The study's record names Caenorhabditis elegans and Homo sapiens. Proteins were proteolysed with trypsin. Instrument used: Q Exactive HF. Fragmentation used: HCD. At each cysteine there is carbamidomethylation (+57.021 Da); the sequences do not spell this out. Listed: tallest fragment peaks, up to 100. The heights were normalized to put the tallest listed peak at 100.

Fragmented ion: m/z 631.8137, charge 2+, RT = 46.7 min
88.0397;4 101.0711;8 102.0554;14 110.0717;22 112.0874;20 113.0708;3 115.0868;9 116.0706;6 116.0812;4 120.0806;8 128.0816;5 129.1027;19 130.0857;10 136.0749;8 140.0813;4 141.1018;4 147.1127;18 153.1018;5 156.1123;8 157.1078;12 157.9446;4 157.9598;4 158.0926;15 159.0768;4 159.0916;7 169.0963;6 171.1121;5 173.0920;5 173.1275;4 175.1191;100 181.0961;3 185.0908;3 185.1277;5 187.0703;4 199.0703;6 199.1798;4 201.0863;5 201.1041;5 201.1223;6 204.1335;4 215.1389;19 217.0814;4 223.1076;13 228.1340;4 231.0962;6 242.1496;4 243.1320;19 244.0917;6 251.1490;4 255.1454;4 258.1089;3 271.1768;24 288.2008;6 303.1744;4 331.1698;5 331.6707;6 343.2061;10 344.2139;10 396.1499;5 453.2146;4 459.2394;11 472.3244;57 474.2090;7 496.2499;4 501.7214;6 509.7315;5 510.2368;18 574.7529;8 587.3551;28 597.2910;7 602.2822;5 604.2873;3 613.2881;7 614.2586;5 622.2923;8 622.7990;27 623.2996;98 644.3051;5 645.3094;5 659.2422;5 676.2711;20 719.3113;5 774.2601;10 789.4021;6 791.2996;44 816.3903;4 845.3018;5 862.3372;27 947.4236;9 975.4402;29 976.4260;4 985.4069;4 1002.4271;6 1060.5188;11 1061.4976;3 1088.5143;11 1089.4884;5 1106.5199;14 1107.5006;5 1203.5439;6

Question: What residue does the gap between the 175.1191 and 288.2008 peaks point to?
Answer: The step is 113.0817; leucine or isoleucine (L/I) has residue mass 113.0841 and matches it.

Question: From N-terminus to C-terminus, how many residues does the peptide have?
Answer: Residues: 11.

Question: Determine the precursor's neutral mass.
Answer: The neutral mass is 1261.613 Da, from (m/z − 1.00728) × 2.

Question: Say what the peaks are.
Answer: imm D at 88.0397, imm E at 102.0554, imm R-NH3 at 112.0874, y1-H2O at 157.1078, y1-NH3 at 158.0926, int GE-CO at 159.0768, y1 at 175.1191, int AI at 185.1277, int GE at 187.0703, int ES-H2O at 199.0703, int ES at 217.0814, y2-NH3 at 271.1768, y2 at 288.2008, b7++ at 396.1499, y4 at 472.3244, b4 at 474.2090, y5 at 587.3551, precursor-H2O++ at 622.7990, precursor-NH3++ at 623.2996, b6-NH3 at 659.2422, b6 at 676.2711, b7-NH3 at 774.2601, y7 at 789.4021, b7 at 791.2996, b8-NH3 at 845.3018, b8 at 862.3372, b10 at 1088.5143, y10-NH3 at 1089.4884, y10 at 1106.5199

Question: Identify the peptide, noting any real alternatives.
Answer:
* RMGESDDAILR (near certain)

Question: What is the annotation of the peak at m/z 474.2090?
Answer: At m/z 474.2090 the ion is b4, which denotes the first 4 residues (RMGE), charge 1+.

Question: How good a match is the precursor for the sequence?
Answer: Calculated m/z 631.8115 implies an error of +3.5 ppm.

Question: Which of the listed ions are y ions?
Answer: y1, y2, y4, y5, y7 and y10.